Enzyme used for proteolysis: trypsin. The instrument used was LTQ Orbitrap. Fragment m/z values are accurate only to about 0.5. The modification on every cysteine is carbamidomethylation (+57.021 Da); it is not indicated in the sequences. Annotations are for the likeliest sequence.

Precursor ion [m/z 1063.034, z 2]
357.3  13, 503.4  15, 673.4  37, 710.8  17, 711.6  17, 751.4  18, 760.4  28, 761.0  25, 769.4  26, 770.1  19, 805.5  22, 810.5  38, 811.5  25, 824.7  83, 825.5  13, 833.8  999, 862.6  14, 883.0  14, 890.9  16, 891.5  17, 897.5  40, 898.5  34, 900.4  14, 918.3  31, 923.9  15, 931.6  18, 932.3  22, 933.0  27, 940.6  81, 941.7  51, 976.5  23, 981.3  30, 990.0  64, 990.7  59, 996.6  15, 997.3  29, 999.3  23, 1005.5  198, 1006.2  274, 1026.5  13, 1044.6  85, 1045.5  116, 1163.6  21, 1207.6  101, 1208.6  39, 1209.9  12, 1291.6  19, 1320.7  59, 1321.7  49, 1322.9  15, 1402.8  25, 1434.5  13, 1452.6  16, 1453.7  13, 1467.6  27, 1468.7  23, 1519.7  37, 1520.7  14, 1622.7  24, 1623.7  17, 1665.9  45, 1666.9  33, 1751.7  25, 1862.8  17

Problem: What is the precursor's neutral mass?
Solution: The neutral mass is 2124.053 Da, from (m/z − 1.00728) × 2.

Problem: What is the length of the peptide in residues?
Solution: Residue count: 19.

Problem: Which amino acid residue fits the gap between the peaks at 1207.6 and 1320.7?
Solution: Measured gap 113.1 versus residue mass 113.1: a match to leucine or isoleucine (L/I).

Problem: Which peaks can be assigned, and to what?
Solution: 673.4 = y(6) | 805.5 = b(8) | 810.5 = y(7) | 811.5 = y(7) iso1 | 824.7 = y(14)-H2O++ | 833.8 = y(14)++ | 897.5 = y(8) | 900.4 = b(9)-H2O | 918.3 = b(9) | 940.6 = b(17)++ | 990.0 = b(18)++ | 1005.5 = y(18)++ | 1044.6 = y(9) | 1207.6 = y(10) | 1208.6 = y(10) iso1 | 1320.7 = y(11) | 1321.7 = y(11) iso1 | 1452.6 = b(13) | 1453.7 = b(13) iso1 | 1622.7 = b(15) | 1623.7 = b(15) iso1 | 1665.9 = y(14) | 1666.9 = y(14) iso1 | 1862.8 = b(17)-NH3

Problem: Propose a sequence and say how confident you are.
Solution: {"DGATDPTFLYFSHGLKEVK": 0.99}